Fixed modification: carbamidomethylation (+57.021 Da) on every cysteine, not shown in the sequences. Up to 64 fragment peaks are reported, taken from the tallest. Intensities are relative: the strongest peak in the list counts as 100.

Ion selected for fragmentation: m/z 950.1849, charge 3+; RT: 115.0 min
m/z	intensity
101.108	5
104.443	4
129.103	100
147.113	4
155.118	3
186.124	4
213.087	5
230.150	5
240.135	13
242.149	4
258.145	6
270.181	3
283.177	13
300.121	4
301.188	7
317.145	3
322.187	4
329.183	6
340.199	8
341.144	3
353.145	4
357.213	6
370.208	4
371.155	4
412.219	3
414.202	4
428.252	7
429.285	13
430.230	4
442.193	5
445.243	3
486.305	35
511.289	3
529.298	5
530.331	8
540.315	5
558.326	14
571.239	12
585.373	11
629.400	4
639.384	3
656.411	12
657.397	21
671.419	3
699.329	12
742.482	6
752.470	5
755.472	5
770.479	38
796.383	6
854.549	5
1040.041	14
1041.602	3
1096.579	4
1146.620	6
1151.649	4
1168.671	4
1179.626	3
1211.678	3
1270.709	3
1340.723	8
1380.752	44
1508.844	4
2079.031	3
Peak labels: y1 147.113, y4 429.285, y5 486.305, y6 585.373, y7 656.411, y8 755.472, y9 854.549, y12 1168.671, y14 1380.752, y15 1508.844, y21^2 1040.041, y22^2 1096.579, b2 230.150, b3 301.188, b5 445.243, b6 558.326, b7 657.397, b8 770.479, b13 1211.678, y1-H2O 129.103, y12-NH3 1151.649, b3-H2O 283.177, b4-H2O 370.208, b6-H2O 540.315, b7-H2O 639.384, b8-H2O 752.470, a1 101.108, a6 530.331, a7 629.400, a8 742.482, internal GK 186.124, internal PD 213.087, internal EK-H2O 240.135, internal EK 258.145, internal GIV 270.181, internal PDS 300.121, internal TASG 317.145, internal AEK 329.183, internal GPGK 340.199, internal PDQ 341.144, internal SGIV 357.213, internal PDSA 371.155, internal QGEV 414.202, internal PDSAA 442.193, internal PDSAAE 571.239
Rank 1: KTASGIVIPDSAAEKPDQGEVVAVGPGKK
Conf.: 99%
Theoretical neutral mass: 2847.5342 Da
Share of listed intensity explained: 85%
Measured neutral mass: 2847.533 Da

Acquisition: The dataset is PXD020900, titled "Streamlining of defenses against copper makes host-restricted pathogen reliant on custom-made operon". The sample was sourced from Bordetella bronchiseptica. The sample: material: cells; medium: Stainer-Scholte medium. The peptides come from proteins digested with trypsin. Instrument = Q Exactive.